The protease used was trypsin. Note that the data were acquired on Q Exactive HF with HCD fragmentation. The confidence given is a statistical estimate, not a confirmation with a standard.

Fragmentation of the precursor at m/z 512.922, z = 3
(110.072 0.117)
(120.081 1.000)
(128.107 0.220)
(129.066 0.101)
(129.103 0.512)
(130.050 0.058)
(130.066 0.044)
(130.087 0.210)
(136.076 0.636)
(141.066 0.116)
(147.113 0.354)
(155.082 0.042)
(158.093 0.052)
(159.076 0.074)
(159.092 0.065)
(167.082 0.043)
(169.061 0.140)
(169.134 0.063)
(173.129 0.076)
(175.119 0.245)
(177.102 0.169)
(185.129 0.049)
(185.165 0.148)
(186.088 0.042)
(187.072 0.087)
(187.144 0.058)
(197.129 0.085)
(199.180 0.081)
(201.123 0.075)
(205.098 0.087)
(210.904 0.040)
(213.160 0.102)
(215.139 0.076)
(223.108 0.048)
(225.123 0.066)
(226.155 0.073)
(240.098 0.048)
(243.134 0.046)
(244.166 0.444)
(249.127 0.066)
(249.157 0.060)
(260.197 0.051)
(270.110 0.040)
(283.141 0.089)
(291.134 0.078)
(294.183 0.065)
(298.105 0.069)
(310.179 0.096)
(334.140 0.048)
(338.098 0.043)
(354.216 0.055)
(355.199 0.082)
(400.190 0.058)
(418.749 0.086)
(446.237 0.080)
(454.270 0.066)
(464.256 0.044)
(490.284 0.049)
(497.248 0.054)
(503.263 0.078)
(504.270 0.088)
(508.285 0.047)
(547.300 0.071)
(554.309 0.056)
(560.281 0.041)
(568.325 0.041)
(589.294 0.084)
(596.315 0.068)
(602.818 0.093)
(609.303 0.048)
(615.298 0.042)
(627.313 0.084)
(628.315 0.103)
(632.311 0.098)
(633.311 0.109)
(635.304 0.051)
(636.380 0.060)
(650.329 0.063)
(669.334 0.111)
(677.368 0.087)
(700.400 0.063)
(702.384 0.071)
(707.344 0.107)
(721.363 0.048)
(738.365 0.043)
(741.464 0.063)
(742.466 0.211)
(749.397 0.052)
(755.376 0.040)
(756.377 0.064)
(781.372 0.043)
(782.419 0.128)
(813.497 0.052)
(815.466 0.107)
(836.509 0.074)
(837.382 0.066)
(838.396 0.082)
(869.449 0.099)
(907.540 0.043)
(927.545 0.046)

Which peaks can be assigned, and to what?
y1 at 147.113 | y2 at 294.183 | y3²⁺ at 197.129 | y4 at 508.285 | y5 at 636.380 | y7²⁺ at 418.749 | y8 at 907.540 | y8²⁺ at 454.270 | y10²⁺ at 547.300 | b2 at 187.072 | y1-H2O at 129.103 | y1-NH3 at 130.087 | y5-NH3²⁺ at 310.179 | y11-NH3²⁺ at 602.818 | b2-H2O at 169.061 | b3-H2O at 298.105 | a2 at 159.076 | F immonium at 120.081

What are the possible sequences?
EGEQDAASLKDVFK
Match probability: 99%
Could also be: nothing close

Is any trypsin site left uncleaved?
1, C-terminal to K10.

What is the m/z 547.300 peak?
Peak m/z 547.300 -> y10²⁺: the last 10 residues (DAASLKDVFK), charge 2+.

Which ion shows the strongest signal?
You are looking at F immonium at m/z 120.081, which corresponds to the immonium ion of phenylalanine.

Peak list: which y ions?
y1, y2, y3, y4, y5, y7, y8 and y10.